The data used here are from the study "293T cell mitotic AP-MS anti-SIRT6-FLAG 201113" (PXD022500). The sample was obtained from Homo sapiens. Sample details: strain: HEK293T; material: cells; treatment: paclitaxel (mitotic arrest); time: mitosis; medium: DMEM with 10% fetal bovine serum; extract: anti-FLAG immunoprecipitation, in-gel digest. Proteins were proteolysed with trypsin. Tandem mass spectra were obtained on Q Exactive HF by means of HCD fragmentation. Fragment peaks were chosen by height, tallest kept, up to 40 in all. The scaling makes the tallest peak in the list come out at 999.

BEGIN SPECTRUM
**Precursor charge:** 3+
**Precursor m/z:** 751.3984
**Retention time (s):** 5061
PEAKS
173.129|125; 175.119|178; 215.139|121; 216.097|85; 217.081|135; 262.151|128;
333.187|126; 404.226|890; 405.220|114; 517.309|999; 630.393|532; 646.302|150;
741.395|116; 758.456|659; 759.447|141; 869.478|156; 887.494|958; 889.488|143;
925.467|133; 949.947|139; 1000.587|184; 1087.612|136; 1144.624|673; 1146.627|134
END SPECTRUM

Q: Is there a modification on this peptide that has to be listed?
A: No, there is none to report.

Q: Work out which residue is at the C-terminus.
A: Residue: arginine (R).

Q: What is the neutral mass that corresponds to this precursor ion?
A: Computed: 2251.173 Da. Method: (m/z − 1.00728) × 3.

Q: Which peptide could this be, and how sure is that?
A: TDSQTLLTTFGSLEQLIAASR
ID confidence: 99%

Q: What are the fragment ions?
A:
y1+ 175.119
int. TL 215.139
int. SQ 216.097
b2+ 217.081
y2+ 262.151
y3+ 333.187
y4+ 404.226
y5+ 517.309
y6+ 630.393
b6+ 646.302
y7+ 758.456
y8-H2O+ 869.478
y8+ 887.494
y9+ 1000.587
y10+ 1087.612
y11+ 1144.624

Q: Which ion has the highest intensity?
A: Identity of m/z 517.309: y5+ - the last 5 residues (IAASR), charge 1+.

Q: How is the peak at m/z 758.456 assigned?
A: Identity of m/z 758.456: y7+ - the last 7 residues (QLIAASR), charge 1+.